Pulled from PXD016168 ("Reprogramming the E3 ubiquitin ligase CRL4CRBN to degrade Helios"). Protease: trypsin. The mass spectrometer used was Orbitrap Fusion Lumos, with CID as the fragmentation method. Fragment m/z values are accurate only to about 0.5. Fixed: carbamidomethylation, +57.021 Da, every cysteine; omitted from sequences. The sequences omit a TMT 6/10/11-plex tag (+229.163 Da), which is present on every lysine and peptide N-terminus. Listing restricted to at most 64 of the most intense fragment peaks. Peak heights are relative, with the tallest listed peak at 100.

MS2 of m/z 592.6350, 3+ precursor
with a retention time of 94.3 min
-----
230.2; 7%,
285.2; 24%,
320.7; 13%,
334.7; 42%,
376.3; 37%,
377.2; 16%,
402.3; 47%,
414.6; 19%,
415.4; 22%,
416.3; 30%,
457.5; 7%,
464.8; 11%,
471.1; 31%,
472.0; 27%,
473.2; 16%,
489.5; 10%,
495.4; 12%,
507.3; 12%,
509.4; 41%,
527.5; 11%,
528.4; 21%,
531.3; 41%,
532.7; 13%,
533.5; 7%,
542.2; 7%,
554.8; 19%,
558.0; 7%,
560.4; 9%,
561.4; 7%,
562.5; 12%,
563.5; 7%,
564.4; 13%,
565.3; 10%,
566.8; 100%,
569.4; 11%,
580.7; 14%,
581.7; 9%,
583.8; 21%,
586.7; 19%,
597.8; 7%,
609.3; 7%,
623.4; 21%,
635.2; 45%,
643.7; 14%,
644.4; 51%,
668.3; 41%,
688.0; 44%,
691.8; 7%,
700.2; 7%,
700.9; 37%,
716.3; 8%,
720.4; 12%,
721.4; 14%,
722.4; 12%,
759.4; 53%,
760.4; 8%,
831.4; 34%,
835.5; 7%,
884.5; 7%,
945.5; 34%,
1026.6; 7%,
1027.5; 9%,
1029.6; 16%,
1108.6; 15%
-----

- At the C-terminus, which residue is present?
  The residue is arginine (R).

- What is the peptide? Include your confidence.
  #1 SHDVYWDIEGAVR - 0.99

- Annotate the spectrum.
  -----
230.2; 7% unassigned,
285.2; 24% b_3²⁺,
320.7; 13% unassigned,
334.7; 42% b_4²⁺,
376.3; 37% unassigned,
377.2; 16% unassigned,
402.3; 47% y_4,
414.6; 19% unassigned,
415.4; 22% unassigned,
416.3; 30% b_5²⁺,
457.5; 7% unassigned,
464.8; 11% unassigned,
471.1; 31% unassigned,
472.0; 27% unassigned,
473.2; 16% unassigned,
489.5; 10% unassigned,
495.4; 12% unassigned,
507.3; 12% unassigned,
509.4; 41% b_6²⁺,
527.5; 11% unassigned,
528.4; 21% unassigned,
531.3; 41% y_5,
532.7; 13% unassigned,
533.5; 7% unassigned,
542.2; 7% unassigned,
554.8; 19% y_9²⁺,
558.0; 7% b_7-H2O²⁺,
560.4; 9% unassigned,
561.4; 7% unassigned,
562.5; 12% unassigned,
563.5; 7% unassigned,
564.4; 13% unassigned,
565.3; 10% unassigned,
566.8; 100% b_7²⁺,
569.4; 11% b_3,
580.7; 14% unassigned,
581.7; 9% unassigned,
583.8; 21% unassigned,
586.7; 19% precursor-H2O³⁺,
597.8; 7% unassigned,
609.3; 7% unassigned,
623.4; 21% b_8²⁺,
635.2; 45% unassigned,
643.7; 14% unassigned,
644.4; 51% y_6,
668.3; 41% b_4,
688.0; 44% b_9²⁺,
691.8; 7% unassigned,
700.2; 7% unassigned,
700.9; 37% unassigned,
716.3; 8% b_10²⁺,
720.4; 12% unassigned,
721.4; 14% y_12-H2O²⁺,
722.4; 12% unassigned,
759.4; 53% y_7,
760.4; 8% y_7 isotope,
831.4; 34% b_5,
835.5; 7% unassigned,
884.5; 7% unassigned,
945.5; 34% y_8,
1026.6; 7% unassigned,
1027.5; 9% unassigned,
1029.6; 16% unassigned,
1108.6; 15% y_9
-----

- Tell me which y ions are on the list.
  y4, y5, y6, y7, y8 and y9.

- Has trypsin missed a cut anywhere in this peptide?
  No site was missed.